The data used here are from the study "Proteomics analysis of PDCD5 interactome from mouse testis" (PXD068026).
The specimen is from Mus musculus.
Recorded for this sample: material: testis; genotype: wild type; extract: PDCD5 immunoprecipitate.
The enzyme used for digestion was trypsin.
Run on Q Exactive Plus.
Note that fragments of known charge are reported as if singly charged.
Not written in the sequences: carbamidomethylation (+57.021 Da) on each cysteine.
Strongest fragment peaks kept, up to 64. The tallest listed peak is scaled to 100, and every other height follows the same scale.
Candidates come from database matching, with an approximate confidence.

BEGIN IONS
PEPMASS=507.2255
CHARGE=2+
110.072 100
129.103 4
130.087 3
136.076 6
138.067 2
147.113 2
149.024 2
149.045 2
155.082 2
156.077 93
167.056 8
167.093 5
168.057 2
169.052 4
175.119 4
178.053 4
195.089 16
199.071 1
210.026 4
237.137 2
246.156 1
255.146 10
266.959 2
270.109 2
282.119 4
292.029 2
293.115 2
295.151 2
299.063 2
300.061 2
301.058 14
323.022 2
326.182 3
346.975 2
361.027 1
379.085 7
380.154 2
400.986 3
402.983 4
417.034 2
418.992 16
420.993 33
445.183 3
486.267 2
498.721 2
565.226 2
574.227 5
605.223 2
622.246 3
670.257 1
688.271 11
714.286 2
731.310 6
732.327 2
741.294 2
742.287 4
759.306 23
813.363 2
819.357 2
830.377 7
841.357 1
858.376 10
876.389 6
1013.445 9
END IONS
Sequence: HGSYENAVH
Assignment confidence: firm, 99%
Alternatives: nothing close
Elemental formula: C43H60N14O15; Share of listed intensity explained: 69%; Cleavages seen: 8 of 8; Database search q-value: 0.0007; Source protein: T-complex protein 1 subunit alpha (Tcp1, P11983); Location: 542-550; Organism: Mus musculus; Measured neutral mass: 1012.436 Da; Residues the ladder does not order: none
Fragment ions:
ion	m/z
imm H	110.072
imm Y	136.076
y1-H2O	138.067
y1	156.077
a2	167.093
b2	195.089
y2-H2O	237.137
y2	255.146
b3	282.119
internal YE	293.115
y3	326.182
b7²⁺	380.154
b4	445.183
b5	574.227
b6-H2O	670.257
b6	688.271
a7	731.310
y6	732.327
b7-H2O	741.294
b7-NH3	742.287
b7	759.306
y7	819.357
a8	830.377
b8-NH3	841.357
b8	858.376
y8	876.389
p	1013.445